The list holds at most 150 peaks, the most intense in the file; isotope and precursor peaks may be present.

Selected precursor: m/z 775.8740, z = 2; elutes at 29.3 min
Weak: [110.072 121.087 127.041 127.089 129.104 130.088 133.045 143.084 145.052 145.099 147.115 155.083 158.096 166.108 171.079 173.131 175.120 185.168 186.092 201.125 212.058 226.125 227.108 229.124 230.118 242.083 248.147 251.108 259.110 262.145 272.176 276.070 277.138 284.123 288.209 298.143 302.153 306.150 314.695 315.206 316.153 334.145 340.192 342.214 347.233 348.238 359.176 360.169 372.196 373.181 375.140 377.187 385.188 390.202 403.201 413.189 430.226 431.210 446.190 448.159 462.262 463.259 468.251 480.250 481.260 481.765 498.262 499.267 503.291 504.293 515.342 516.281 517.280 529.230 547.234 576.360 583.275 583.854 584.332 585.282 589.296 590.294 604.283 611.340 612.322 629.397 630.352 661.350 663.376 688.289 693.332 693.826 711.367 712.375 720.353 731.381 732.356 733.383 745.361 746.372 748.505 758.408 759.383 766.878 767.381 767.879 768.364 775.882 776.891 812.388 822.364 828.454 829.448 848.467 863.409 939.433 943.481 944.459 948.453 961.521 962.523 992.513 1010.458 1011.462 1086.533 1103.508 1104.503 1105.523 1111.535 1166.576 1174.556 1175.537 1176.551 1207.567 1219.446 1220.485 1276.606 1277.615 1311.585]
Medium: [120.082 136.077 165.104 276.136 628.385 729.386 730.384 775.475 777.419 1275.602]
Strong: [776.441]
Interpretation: FQTAC[+57.0215]DVPELQDK [99%]
Modified residues: carbamidomethylation on C5
Molecular formula: C66H103N17O24S
Calculated mass: 1549.7083 Da
Backbone bonds with an ion: 10 of 12
Source protein: Ras GTPase-activating-like protein IQGAP1 (IQGAP1, P46940)
Protein positions: 1266-1278
Precursor neutral mass: 1549.733 Da
Termini: one end was not made by the enzyme
Order not shown by the fragments: F1-Q2, P8-E9
Annotation: [(120.082, "Imm-F"), (121.087, "Imm-F isotope"), (129.104, "y1-H2O"), (130.088, "y1-NH3"), (133.045, "Imm-C(cam)"), (147.115, "y1"), (259.110, "b2-NH3"), (262.145, "y2"), (276.136, "b2"), (277.138, "b2 isotope"), (340.192, "internal PEL"), (359.176, "b3-H2O"), (372.196, "y3-H2O"), (373.181, "y3-NH3"), (375.140, "internal C[+57.0215]DV"), (377.187, "b3"), (390.202, "y3"), (468.251, "internal PELQ"), (503.291, "y4"), (504.293, "y4 isotope"), (583.275, "internal PELQD"), (693.332, "y12-H2O 2+"), (711.367, "y6-H2O"), (729.386, "y6"), (730.384, "y6 isotope"), (822.364, "b7"), (828.454, "y7"), (943.481, "y8"), (1103.508, "y9"), (1104.503, "y9 isotope"), (1174.556, "y10"), (1275.602, "y11"), (1276.606, "y11 isotope"), (1277.615, "y11 2nd isotope")]

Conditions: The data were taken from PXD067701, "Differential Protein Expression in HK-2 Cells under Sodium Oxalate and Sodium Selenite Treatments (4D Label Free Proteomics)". Source species: Homo sapiens. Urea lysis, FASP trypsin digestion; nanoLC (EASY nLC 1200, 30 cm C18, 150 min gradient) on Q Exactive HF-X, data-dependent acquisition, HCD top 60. The protease here was trypsin. Ion dissociation was performed by HCD.